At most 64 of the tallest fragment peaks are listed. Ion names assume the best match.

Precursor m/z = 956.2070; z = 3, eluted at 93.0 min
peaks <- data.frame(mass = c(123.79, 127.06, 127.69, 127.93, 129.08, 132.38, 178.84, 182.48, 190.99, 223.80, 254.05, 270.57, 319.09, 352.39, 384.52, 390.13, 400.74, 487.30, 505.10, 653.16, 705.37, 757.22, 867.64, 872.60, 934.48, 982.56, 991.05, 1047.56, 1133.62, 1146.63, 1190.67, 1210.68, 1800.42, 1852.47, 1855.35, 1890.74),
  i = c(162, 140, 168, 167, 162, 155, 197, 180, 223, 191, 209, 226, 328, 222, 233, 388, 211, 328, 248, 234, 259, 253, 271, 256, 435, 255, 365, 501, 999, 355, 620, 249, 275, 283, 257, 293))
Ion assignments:
y4: 487.30
y6 +SM: 705.37
y8 +TQ: 934.48
y9 +I: 1047.56
y10 +V: 1146.63
b9: 982.56
b22++: 1190.67
y18-NH3++: 991.05
Matches:
1. VAVEKVDQLINLVGELVITQSMLAQR [0.60]
2. none of these [0.40]
Observed mass: 2865.599 Da

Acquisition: Species of origin: Escherichia coli. The study develops a neural network (xiRT) to predict chromatographic retention times of crosslinked peptides and uses them to rescore crosslink identifications. Data come from a DSS-crosslinked E. coli lysate separated by SEC, SCX, hSAX and reversed-phase chromatography, and from a crosslinked Fanconi anaemia monoubiquitin ligase complex separated by SCX and reversed phase. Conditions of this sample: material: Fanconi anaemia monoubiquitin ligase complex; extract: SCX fractionation; fraction: SCX 25 to 28. The enzyme used for digestion was trypsin. Which instrument? Q Exactive.